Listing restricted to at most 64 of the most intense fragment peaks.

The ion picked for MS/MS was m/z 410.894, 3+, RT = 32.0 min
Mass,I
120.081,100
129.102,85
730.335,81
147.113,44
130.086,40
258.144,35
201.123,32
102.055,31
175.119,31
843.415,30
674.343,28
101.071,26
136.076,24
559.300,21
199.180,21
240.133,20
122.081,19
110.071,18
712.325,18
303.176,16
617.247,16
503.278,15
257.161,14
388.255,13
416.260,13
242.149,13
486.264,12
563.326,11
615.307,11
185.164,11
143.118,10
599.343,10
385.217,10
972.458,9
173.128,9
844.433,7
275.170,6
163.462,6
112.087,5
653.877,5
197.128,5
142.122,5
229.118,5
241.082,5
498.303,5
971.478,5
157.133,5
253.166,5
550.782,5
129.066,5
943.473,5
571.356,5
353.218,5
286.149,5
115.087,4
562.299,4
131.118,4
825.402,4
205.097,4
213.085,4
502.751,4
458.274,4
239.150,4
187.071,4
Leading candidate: LLRDTEDLQK
Assignment confidence: very strong, 99%
Other possibilities: n/a
Molecular formula: C52H91N15O19
Calculated mass: 1229.6616 Da
Intensity explained: 44%
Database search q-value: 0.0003
Fragment annotation:
y1 147.113
y2 275.170
y3 388.255
y4 503.278
y8++ 502.751
y9++ 559.300
b4 498.303
b5 599.343
b7 843.415
y1-H2O 129.102
y1-NH3 130.086
y2-H2O 257.161
y2-NH3 258.144
y4-NH3 486.264
y5-NH3 615.307
y9-NH3++ 550.782
b7-H2O 825.402
a2 199.180
a5 571.356
int LRD 385.217
imm. Q 101.071
imm. E 102.055
imm. R-NH3 112.087

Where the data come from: The specimen is from Sus scrofa domesticus. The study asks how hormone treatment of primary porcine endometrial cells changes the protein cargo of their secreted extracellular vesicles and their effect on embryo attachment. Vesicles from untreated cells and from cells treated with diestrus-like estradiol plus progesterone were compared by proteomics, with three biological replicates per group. Experimental condition: strain: primary endometrial cells; material: extracellular vesicles from cell culture medium; medium: DMEM without fetal bovine serum. Cleaved with trypsin. Run on Q Exactive.